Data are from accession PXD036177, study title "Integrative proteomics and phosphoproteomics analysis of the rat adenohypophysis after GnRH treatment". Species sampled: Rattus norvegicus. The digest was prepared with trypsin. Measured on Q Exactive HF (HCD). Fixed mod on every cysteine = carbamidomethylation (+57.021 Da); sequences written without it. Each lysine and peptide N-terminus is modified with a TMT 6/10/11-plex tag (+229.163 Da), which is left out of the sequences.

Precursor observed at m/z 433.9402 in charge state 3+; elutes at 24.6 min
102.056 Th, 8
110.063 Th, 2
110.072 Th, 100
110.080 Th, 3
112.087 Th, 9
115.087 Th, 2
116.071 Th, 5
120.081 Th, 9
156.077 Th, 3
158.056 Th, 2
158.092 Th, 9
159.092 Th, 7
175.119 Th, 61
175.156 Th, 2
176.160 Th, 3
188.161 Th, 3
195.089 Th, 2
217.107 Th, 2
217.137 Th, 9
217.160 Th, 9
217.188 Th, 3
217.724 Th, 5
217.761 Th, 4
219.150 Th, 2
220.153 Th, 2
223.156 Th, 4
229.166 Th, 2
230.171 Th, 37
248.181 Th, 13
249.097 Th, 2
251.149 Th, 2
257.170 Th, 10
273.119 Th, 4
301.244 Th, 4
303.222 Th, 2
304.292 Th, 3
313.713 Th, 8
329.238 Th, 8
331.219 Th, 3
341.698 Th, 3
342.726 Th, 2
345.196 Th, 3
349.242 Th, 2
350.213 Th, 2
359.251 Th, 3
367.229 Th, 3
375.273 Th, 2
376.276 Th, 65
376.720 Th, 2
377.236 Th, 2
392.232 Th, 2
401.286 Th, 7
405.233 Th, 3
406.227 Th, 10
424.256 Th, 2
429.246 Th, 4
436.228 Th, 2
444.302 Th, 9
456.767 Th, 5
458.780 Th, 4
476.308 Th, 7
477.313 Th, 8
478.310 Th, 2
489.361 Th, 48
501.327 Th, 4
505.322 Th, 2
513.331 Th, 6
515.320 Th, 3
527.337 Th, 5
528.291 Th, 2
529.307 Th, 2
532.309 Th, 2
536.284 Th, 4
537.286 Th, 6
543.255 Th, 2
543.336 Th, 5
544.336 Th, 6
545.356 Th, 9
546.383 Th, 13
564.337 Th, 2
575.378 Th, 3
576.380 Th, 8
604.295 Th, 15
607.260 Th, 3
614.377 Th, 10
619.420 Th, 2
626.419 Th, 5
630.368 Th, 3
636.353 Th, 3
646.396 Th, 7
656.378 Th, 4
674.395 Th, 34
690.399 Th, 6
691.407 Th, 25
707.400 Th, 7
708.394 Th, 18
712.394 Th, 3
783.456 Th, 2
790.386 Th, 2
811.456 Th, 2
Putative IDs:
1. TLTEHLK (0.90)
Theoretical neutral mass: 1298.7964 Da
Error: +1.8 ppm
Share of listed intensity explained: 45%
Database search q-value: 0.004
Neutral mass: 1298.799 Da
Fragment ions:
376.276  y1 +K
489.361  y2 +L
626.419  y3 +H
313.713  y3^2+
331.219  b1 +T
444.302  b2 +L
545.356  b3 +T
674.395  b4 +E
811.456  b5 +H
406.227  b5^2+
359.251  y1-NH3
527.337  b3-H2O
656.378  b4-H2O
303.222  a1
646.396  a4
783.456  a5
102.056  E immonium
110.072  H immonium
230.171  intact tag